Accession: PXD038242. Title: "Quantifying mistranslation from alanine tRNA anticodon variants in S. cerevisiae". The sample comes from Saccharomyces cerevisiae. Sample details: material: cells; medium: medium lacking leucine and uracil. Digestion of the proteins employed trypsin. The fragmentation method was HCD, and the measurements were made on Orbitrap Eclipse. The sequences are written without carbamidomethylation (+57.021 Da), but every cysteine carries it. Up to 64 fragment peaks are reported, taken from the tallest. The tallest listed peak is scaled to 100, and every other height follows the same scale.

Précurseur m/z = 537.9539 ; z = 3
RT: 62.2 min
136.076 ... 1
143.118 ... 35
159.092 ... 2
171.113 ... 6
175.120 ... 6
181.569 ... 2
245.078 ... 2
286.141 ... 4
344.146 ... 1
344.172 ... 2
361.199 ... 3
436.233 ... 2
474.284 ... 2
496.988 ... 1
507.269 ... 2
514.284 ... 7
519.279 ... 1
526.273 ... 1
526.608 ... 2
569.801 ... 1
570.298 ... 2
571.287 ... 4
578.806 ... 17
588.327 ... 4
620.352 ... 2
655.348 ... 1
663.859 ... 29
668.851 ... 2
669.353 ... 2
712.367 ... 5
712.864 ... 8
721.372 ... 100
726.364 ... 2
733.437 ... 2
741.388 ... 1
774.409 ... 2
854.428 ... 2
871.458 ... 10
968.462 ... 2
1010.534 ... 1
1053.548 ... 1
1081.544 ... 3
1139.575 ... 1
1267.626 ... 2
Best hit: GLDK[Acetyl]ERPWNIWR 99%
Modified residues: acetylation on K4 | Chemical formula: C74H110N22O19 | Intensity explained: 89% | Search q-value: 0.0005 | Protein match: Sedoheptulose 1,7-bisphosphatase (SHB17, P36136) | Protein positions: 121-132 | Organism: Saccharomyces cerevisiae
Labelled peaks: [(175.120, "y1+"), (361.199, "y2+"), (474.284, "y3+"), (588.327, "y4+"), (774.409, "y5+"), (871.458, "y6+"), (436.233, "y6++"), (514.284, "y7++"), (578.806, "y8++"), (663.859, "y9++"), (721.372, "y10++"), (171.113, "b2+"), (286.141, "b3+"), (741.388, "b6+"), (344.172, "y2-NH3+"), (854.428, "y6-NH3+"), (1010.534, "y7-NH3+"), (1139.575, "y8-NH3+"), (569.801, "y8-H2O++"), (570.298, "y8-NH3++"), (655.348, "y9-NH3++"), (712.367, "y10-H2O++"), (712.864, "y10-NH3++"), (143.118, "a2+"), (571.287, "int. DK[Acetyl]ER"), (159.092, "W immonium")]